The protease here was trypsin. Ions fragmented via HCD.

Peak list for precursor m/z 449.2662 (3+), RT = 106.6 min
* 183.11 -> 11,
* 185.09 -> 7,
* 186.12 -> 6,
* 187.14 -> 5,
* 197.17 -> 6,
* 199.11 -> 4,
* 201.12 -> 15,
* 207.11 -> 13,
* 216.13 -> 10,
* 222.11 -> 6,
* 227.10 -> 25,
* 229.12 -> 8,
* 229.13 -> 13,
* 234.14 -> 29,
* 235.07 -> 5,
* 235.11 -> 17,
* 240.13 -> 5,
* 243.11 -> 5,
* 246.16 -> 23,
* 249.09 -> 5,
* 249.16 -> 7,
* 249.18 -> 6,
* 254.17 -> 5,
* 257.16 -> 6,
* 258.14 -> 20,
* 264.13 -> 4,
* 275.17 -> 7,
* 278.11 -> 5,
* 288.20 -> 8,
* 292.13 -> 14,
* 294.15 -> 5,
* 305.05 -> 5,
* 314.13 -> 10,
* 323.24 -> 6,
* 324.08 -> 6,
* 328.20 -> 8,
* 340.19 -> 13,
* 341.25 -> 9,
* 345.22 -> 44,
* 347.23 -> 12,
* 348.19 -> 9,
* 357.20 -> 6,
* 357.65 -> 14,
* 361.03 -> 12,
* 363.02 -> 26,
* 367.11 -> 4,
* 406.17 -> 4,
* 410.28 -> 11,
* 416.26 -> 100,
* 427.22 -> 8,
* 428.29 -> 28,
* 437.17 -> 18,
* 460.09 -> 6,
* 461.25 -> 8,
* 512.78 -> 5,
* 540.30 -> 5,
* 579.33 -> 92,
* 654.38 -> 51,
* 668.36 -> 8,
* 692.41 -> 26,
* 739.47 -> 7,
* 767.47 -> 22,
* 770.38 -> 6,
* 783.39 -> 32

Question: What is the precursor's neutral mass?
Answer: Evaluating 3 × (m/z − 1.00728) gives 1344.777 Da.

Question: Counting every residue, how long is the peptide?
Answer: It has 12 residues.

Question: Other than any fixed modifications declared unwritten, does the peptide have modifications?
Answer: Modifications to report: none.

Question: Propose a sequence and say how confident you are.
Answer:
1. KVLSPELYAVAR | confident

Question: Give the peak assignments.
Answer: y2 246.16, y3 345.22, y4 416.26, y5 579.33, y6 692.41, b3 341.25, b4 428.29, b6 654.38, b7 767.47, y2-17 229.13, y3-17 328.20, b3-18 323.24, b4-18 410.28, b5-18^2+ 254.17, a7 739.47, LS-18 internal 183.11, SP internal 185.09, PE-28 internal 199.11, LS internal 201.12, YA-28 internal 207.11, PE internal 227.10, YA internal 235.11, SPE internal 314.13, PEL internal 340.19, LYA internal 348.19, LSPE internal 427.22

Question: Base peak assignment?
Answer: m/z 416.26 corresponds to y4, i.e. the last 4 residues (AVAR), charge 1+.